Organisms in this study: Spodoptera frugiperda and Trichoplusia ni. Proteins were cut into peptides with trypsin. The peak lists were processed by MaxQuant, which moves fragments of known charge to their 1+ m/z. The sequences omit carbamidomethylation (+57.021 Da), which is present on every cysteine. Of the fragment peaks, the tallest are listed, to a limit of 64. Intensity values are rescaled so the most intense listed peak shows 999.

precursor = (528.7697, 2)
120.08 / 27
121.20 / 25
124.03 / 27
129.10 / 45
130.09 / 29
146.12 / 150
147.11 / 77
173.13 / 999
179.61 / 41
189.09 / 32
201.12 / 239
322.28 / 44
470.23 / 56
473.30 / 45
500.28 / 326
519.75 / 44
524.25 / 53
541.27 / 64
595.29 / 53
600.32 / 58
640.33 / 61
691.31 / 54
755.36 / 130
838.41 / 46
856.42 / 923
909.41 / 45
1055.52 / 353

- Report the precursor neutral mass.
  A neutral mass of 1055.525 Da follows from (m/z − 1.00728) × 2.

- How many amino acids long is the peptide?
  Residue count: 10.

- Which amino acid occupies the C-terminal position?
  It is lysine (K).

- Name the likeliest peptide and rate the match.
  - SITDVAHADK (confidence 99%)

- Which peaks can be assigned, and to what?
  a2 = 173.13 | y8 = 856.42 | b2 = 201.12 | y7 = 755.36 | y1 = 147.11 | y5 = 541.27 | y6 = 640.33 | y4 = 470.23 | y5-NH3 = 524.25 | y8-H2O = 838.41 | y1-H2O = 129.10 | y1-NH3 = 130.09

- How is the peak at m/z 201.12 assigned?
  Peak at m/z 201.12, assigned b2: the first 2 residues (SI), charge 1+.